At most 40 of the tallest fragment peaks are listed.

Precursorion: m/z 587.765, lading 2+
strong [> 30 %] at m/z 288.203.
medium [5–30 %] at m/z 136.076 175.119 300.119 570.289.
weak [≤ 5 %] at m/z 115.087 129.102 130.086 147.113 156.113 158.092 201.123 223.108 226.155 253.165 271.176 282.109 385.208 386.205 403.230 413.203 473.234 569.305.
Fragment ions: 147.11 = y1 +K | 129.10 = y1-H2O | 130.09 = y1-NH3 | 223.11 = a2 | 136.08 = immonium Y
Proposed peptide: YSQEEEVYK
Reliability: 60%

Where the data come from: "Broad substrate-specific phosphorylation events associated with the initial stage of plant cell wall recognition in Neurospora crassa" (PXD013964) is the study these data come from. The origin of the sample is Neurospora crassa. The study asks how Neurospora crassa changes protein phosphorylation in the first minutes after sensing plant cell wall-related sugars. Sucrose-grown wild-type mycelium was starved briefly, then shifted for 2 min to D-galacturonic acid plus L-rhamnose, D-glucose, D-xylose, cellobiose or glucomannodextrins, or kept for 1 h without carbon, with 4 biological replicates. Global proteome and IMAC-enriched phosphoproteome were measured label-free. Recorded for this sample: strain: FGSC 2489; genotype: wild type; medium: Vogel's salts, pre-grown on 2% sucrose; treatment: glucomannodextrins; dose: 2 mM; time: 2 minute. Digest: trypsin. MS instrument: Q Exactive.